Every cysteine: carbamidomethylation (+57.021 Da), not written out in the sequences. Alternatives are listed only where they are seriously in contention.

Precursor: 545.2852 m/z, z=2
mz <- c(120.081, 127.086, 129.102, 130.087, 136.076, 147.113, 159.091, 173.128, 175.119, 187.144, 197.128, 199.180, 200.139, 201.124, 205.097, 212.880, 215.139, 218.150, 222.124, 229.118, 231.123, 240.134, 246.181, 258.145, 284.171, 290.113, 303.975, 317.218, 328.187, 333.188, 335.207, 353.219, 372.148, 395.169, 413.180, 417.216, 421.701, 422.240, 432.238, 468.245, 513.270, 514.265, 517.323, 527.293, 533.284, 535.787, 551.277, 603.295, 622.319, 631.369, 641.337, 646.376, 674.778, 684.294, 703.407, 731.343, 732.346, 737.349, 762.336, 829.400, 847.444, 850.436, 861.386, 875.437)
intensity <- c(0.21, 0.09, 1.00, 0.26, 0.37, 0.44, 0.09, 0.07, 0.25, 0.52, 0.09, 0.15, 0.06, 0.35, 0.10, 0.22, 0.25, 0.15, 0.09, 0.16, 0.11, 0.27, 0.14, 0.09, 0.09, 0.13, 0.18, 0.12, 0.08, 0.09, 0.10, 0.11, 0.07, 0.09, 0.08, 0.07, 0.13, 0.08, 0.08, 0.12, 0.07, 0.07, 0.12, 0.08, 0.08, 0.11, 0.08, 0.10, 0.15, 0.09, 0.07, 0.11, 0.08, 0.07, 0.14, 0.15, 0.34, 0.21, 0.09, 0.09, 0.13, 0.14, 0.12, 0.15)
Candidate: (-17.03)-QKLDAEFQK (0.99)
Mods: cyclisation to pyroglutamate on the N-terminus; Molecular formula: C49H76N12O16; Calculated monoisotopic mass: 1088.5502 Da; Precursor error: +5.2 ppm; Explained intensity: 33%; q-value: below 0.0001; Protein match: PRKR-interacting protein 1 (PRKRIP1, Q9H875); Protein positions: 103-111; Precursor neutral mass: 1088.556 Da; Order not fixed by the main ion series: Q1-K2, F7-Q8
Peak annotations:
y1: 147.113
y3: 422.240
y4: 551.277
y5: 622.319
y6: 737.349
y7: 850.436
b2: 240.134
b3: 353.219
b4: 468.245
y1-H2O: 129.102
y1-NH3: 130.087
y2-NH3: 258.145
b2-H2O: 222.124
b3-H2O: 335.207
imm(F): 120.081

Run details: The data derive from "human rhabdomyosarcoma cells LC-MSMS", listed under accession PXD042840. This one is from Homo sapiens. Cells lysed in 8 M urea, reduced, alkylated with iodoacetamide, trypsin digested, C18 desalted; nanoLC on C18 column, Q Exactive HF-X, positive DDA top 40 HCD, m/z 350-1500, label-free. Sample conditions: run type: blank. Digestion protease: trypsin. The method of fragmentation was HCD.